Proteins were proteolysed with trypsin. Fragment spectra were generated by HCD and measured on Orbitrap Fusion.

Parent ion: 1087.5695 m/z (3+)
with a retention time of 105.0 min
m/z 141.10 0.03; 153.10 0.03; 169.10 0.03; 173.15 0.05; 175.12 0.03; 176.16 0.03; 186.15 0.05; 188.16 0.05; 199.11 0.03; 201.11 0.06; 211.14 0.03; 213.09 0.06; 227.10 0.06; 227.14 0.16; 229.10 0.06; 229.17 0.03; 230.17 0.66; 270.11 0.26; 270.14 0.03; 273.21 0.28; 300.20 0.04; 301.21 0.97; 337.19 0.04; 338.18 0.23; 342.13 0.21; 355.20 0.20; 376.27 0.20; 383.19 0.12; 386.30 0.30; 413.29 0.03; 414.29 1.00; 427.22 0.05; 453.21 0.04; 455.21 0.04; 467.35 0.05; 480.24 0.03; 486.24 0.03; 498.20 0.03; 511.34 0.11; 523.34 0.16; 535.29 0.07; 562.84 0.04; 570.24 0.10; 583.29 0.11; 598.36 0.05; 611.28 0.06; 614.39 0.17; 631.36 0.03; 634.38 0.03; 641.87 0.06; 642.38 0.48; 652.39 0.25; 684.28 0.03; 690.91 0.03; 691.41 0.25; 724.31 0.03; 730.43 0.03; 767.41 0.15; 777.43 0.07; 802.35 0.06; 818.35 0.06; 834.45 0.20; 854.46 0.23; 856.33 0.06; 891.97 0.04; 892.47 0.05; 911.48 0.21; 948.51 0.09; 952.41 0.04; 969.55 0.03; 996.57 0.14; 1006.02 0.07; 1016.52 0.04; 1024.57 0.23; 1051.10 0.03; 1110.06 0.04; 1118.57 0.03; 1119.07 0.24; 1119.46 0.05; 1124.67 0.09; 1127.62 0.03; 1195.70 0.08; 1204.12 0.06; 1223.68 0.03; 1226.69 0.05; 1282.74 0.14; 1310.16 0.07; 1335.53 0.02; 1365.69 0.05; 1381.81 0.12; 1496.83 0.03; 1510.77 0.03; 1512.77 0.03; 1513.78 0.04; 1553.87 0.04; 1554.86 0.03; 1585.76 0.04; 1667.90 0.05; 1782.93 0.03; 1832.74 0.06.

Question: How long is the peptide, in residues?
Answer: The peptide has 24 residues.

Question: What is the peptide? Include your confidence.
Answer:
1. [TMT6plex]-ALPMPDGLPEDIDNGDVSAK[TMT6plex]DEFK[TMT6plex] (99%)

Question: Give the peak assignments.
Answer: 414.29 b2 | 301.21 b1 | 230.17 whole tag | 642.38 b4 | 386.30 a2 | 273.21 a1 | 270.11 int. PDG | 691.41 y8²⁺ | 652.39 y3 | 1119.07 y16²⁺ | 1024.57 b8 | 854.46 b6 | 342.13 int. PED | 911.48 b7 | 376.27 y1 | 834.45 y11²⁺ | 614.39 a4 | 523.34 y2 | 767.41 y4 | 1282.74 y7 | 996.57 a8 | 383.19 int. PDGL | 1381.81 y8 | 511.34 b3 | 570.24 int. PEDID | 948.51 y13²⁺ | 1124.67 y5 | 1195.70 y6 | 777.43 y10²⁺ | 1006.02 y14²⁺ | 1310.16 y20²⁺ | 1204.12 y18²⁺ | 229.10 int. PM | 201.11 int. PM-CO | 641.87 y7²⁺ | 213.09 int. PD | 611.28 int. PMPDGL | 227.10 int. PE | 598.36 y6²⁺ | 1365.69 b11 | 1667.90 y11 | 892.47 y12²⁺ iso1 | 562.84 y5²⁺ | 455.21 int. LPED | 1110.06 y16-H2O²⁺ | 891.97 y12²⁺ | 1782.93 y12 | 199.11 int. PE-CO | 498.20 int. PMPDG | 684.28 int. PEDIDN | 634.38 y3-H2O | 480.24 int. PDGLP | 631.36 int. SAK[TMT6plex]D | 1496.83 y9 | 211.14 int. LP

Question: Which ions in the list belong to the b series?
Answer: b1, b2, b3, b4, b6, b7, b8 and b11.

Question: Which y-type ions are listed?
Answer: y1, y2, y3, y4, y5, y6, y7, y8, y9, y10, y11, y12, y13, y14, y16, y18 and y20.

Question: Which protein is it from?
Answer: Eukaryotic translation elongation factor 2 (eEF2, P13060), residues 592 to 615.

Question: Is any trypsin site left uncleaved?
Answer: 1 missed, following K20.